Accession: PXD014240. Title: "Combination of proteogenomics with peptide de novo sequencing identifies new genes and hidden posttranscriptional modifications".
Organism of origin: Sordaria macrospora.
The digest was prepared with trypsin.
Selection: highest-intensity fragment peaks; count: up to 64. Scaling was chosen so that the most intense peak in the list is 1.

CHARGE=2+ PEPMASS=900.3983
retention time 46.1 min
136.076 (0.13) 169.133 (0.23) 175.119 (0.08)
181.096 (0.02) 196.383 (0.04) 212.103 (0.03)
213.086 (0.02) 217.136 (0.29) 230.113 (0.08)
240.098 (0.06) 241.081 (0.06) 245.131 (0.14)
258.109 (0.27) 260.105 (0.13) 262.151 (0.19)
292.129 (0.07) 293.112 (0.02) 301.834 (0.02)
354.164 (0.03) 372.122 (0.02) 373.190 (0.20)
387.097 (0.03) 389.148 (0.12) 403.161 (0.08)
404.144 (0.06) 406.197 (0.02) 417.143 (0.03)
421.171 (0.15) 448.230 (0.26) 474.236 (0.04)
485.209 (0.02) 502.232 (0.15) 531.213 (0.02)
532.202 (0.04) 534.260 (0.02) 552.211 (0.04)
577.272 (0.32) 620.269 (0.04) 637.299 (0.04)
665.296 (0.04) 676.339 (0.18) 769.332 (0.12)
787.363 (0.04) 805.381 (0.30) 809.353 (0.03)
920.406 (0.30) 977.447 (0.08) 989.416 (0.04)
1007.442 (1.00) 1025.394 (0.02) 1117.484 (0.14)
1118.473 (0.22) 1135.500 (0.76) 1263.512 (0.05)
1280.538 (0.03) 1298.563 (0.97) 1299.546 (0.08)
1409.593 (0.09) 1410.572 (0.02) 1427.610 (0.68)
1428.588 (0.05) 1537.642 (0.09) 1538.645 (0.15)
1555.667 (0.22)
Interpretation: LMQEYQSDEVEWSR (0.99)
Molecular formula: C77H114N20O28S | Error: -0.6 ppm | Explained intensity: 87% | Bonds covered: 12 of 13 | Source protein: Cysteine dioxygenase (SMACR_04752, A0A8S9A714) | Location: 63-76 | Species: Sordaria macrospora | Observed mass: 1798.782 Da
Fragment matches: imm Y (136.076) | y1 (175.119) | a2 (217.136) | internal QE-CO (230.113) | internal QE-H2O (240.098) | b2 (245.131) | internal QE (258.109) | internal MQ (260.105) | y2 (262.151) | internal YQ (292.129) | internal EY (293.112) | b3 (373.190) | internal MQE (389.148) | internal EWS (403.161) | internal QEY (421.171) | y3 (448.230) | a4 (474.236) | b4-NH3 (485.209) | b4 (502.232) | internal MQEY (552.211) | y4 (577.272) | a5 (637.299) | b5 (665.296) | y5 (676.339) | y12-H2O 2+ (769.332) | y6 (805.381) | y7 (920.406) | y8 (1007.442) | y9-H2O (1117.484) | y9-NH3 (1118.473) | y9 (1135.500) | y10 (1298.563) | y11-H2O (1409.593) | y11-NH3 (1410.572) | y11 (1427.610) | y12-H2O (1537.642) | b12 (1538.645) | y12 (1555.667)